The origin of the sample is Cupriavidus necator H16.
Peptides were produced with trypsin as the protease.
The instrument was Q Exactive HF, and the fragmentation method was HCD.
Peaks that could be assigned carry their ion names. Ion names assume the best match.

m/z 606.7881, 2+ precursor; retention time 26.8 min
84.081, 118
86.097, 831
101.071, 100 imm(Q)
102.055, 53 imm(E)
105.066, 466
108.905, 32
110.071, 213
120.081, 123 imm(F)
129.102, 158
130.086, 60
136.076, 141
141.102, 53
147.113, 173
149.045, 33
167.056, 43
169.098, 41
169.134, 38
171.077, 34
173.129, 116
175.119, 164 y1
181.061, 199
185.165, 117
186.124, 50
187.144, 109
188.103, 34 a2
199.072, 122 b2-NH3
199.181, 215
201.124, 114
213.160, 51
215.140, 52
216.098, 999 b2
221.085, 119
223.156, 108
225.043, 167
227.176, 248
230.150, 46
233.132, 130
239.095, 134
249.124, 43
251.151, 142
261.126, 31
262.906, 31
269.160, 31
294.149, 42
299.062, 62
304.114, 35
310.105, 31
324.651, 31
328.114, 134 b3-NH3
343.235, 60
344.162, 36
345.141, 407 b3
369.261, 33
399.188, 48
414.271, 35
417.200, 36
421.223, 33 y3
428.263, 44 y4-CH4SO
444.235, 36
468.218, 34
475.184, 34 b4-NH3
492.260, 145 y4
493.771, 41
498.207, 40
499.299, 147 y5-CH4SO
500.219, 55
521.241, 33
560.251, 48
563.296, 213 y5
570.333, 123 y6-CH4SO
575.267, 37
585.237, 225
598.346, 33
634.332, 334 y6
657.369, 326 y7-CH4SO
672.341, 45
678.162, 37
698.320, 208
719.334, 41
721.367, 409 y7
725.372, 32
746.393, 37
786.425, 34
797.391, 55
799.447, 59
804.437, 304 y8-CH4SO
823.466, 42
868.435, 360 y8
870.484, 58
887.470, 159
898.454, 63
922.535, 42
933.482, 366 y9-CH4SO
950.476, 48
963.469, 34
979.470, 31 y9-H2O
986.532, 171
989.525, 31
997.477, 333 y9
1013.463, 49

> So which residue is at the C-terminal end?
The residue is arginine (R).

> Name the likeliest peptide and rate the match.
1. SQEFSAAAVM(+15.99)R	high, 99%

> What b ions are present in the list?
b2 and b3.

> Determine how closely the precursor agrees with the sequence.
Calculated m/z: 606.7875; error: +1.0 ppm.